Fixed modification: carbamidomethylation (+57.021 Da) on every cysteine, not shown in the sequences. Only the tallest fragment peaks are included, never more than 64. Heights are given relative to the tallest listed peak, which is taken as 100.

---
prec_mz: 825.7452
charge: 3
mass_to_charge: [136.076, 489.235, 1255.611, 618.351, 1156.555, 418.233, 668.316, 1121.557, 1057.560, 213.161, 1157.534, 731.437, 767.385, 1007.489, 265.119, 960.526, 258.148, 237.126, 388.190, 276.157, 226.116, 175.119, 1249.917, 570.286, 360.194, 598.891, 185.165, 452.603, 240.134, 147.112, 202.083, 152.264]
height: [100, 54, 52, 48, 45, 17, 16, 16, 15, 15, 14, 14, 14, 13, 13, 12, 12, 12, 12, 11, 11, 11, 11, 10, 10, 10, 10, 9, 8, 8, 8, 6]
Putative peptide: [-17.0265]-QLYTPQYHAAVVNEM[+15.9949]LTVAAEK, 99%
Error: -0.6 ppm | Intensity explained: 76% | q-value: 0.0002 | Protein match: Eukaryotic translation initiation factor 4 gamma 3 isoform X1 (LOC113495640, A0A7E5VPR5) | Residues: 1487-1508 | Order taken from the database: Q1-Y3, P5-A10, E14-M15, T17-V18
Assigned peaks:
m/z 147.112: y1+
m/z 276.157: y2+
m/z 418.233: y4+
m/z 618.351: y6+
m/z 731.437: y7+
m/z 1007.489: y9+
m/z 1121.557: y10+
m/z 388.190: b3+
m/z 489.235: b4+
m/z 1156.555: b10+
m/z 1255.611: b11+
m/z 258.148: y2-H2O+
m/z 1057.560: y10-CH4SO+
m/z 360.194: a3+
m/z 237.126: internal-YT-CO
m/z 265.119: internal-YT
m/z 668.316: internal-PQYHAA
m/z 136.076: imm(Y)

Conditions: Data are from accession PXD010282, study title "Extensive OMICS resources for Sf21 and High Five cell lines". Species in the dataset: Spodoptera frugiperda and Trichoplusia ni. Experimental condition: strain: High Five; material: cells; extract: tryptic peptides, high pH reversed-phase prefractionated; method: MaxQuant Andromeda peak list, HCD FTMS. The peptides result from digestion with trypsin. Multiply charged fragments may be listed at their singly charged m/z, since the data were charge-deconvoluted.